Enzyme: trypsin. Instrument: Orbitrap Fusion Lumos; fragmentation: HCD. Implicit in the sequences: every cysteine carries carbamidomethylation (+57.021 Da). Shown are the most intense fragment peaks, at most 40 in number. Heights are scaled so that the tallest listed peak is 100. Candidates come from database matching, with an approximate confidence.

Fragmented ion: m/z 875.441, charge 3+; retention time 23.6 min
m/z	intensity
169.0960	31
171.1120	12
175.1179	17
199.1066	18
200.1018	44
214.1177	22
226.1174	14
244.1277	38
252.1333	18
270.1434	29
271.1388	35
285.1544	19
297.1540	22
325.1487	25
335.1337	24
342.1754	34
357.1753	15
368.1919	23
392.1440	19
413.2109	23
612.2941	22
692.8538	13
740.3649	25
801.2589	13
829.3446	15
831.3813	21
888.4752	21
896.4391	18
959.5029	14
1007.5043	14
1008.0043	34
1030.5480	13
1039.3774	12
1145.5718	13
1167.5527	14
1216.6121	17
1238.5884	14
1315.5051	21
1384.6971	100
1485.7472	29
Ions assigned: AAG internal 200.10; b3 214.12; APT-H2O internal 252.13; APT internal 270.14; AAQ internal 271.14; QAP internal 297.15; b4-NH3 325.15; b4 342.18; PATS internal 357.18; AQAP internal 368.19; b5 413.21; y15++ 692.85; y9 888.48; y10 959.50; y22++ 1007.50; y22++ M+1 1008.00; y11 1030.55; y12 1145.57; y13 1216.61; y15 1384.70; y16 1485.75
Top candidate: AAAQAPTPATSTATPAADAAGKVDEAAAK
ID confidence: very likely
Not ruled out: none
Molecular formula: C110H182N32O42; Calculated monoisotopic mass: 2623.3089 Da; Observed mass: 2623.301 Da; Residues the ladder does not order: P6-T7, P8-A13, P15-A16, G21-K29